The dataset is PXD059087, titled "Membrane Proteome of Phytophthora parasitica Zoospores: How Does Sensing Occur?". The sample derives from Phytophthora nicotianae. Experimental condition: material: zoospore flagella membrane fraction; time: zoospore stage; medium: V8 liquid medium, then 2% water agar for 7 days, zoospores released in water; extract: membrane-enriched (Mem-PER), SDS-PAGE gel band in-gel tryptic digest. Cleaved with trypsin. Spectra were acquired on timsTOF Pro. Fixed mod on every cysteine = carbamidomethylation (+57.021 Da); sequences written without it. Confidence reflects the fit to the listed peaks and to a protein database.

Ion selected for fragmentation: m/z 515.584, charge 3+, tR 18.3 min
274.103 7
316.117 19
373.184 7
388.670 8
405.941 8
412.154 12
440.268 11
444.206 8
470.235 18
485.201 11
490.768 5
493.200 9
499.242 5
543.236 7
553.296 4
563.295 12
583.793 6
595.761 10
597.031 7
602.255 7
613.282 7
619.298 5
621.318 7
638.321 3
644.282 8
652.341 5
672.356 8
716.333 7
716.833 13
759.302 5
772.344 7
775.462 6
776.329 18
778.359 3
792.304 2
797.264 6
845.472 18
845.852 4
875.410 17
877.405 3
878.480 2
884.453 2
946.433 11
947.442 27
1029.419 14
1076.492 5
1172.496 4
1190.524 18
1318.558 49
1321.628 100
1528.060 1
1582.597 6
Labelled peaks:
776.329  y6
388.670  y6^2+
875.410  y7 +V
946.433  y8 +A
1190.524  y10 +DE
595.761  y10^2+
1318.558  y12 +GA
716.333  y13^2+ +L
884.453  b9
644.282  y5-NH3
759.302  y6-NH3
1172.496  y10-H2O
652.341  b7-H2O
316.117  int ADE
Proposed sequence: LLGADEAVDYGHER (confident, 99%)
Modifications: none
Intensity explained: 32%
Cleavages seen: 7 of 13
Stretches of unproven order: G3-A4, D5-E6, Y10-R14